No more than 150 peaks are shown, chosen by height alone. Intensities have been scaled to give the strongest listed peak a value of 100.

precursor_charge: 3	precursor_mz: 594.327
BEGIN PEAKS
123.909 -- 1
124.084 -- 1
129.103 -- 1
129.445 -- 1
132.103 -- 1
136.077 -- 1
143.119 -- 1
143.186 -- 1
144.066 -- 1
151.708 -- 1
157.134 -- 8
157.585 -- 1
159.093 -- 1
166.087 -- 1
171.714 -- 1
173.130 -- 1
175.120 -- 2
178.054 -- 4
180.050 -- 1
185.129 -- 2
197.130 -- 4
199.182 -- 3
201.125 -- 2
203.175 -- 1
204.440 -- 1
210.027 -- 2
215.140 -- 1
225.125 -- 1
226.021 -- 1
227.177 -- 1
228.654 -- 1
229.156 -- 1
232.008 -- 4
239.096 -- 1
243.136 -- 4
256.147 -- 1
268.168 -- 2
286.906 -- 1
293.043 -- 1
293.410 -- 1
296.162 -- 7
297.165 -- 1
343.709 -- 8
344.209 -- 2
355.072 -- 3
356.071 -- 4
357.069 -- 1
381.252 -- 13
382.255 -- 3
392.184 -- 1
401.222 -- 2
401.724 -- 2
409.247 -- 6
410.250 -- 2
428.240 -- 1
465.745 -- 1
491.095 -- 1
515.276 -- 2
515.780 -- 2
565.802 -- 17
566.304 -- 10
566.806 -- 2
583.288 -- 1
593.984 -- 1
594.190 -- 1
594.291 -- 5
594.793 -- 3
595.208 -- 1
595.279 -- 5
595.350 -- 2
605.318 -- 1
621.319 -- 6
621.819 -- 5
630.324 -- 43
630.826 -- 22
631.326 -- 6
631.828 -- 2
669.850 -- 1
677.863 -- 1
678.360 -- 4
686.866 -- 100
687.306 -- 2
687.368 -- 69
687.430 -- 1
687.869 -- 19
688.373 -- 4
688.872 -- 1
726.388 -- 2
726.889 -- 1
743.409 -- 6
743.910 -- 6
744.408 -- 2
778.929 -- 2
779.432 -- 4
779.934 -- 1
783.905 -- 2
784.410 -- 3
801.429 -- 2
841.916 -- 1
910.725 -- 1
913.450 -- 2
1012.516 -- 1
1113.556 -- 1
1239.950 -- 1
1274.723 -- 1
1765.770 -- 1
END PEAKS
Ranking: {"[-17.0265]-QIAILETVEDIQNRR": "99%"}
Modifications: cyclisation to pyroglutamate on the N-terminus; Monoisotopic mass: 1779.9479 Da; Share of listed intensity explained: 82%; Bond coverage: 10 of 14; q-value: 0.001; Precursor neutral mass: 1779.959 Da
What each peak is:
- IA-CO internal, 157.134
- TV-CO internal, 173.130
- y1, 175.120
- IA internal, 185.129
- a2, 197.130
- IL-CO internal, 199.182
- TV internal, 201.125
- LE-CO internal, 215.140
- b2, 225.125
- IL internal, 227.177
- LE internal, 243.136
- a3, 268.168
- b3, 296.162
- b3 13C, 297.165
- y5^2+, 343.709
- y5^2+ 13C, 344.209
- a4, 381.252
- a4 13C, 382.255
- y6^2+, 401.222
- b4, 409.247
- b4 13C, 410.250
- y3-NH3, 428.240
- y7^2+, 465.745
- y8^2+, 515.276
- y8^2+ 13C, 515.780
- y9^2+, 565.802
- y9^2+ 13C, 566.304
- y9^2+ 13C2, 566.806
- y10-H2O^2+, 621.319
- y10-H2O^2+ 13C, 621.819
- y10^2+, 630.324
- y10^2+ 13C, 630.826
- y10^2+ 13C2, 631.326
- y10^2+ 13C3, 631.828
- y11-H2O^2+, 677.863
- y11-NH3^2+, 678.360
- y11^2+, 686.866
- y11^2+ 13C, 687.368
- y11^2+ 13C2, 687.869
- y11^2+ 13C3, 688.373
- y12^2+, 743.409
- y12^2+ 13C, 743.910
- y12^2+ 13C2, 744.408
- y13^2+, 778.929
- y6-NH3, 784.410
- y7-NH3, 913.450
- y8-NH3, 1012.516

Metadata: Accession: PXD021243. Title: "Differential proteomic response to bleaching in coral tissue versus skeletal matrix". The study compares how the proteome of coral tissue and skeletal matrix of Montipora capitata responds to thermal bleaching. Colonies were split into clonal halves kept at ambient (about 25 °C) or raised (about 30 °C) temperature. The runs deposited here are skeletal matrix samples from non-bleached corals. Experimental condition: organism: Montipora capitata; material: skeletal matrix; treatment: non-bleached. Enzyme used for proteolysis: trypsin. Peptides were fragmented with HCD and the spectra were recorded on Q Exactive.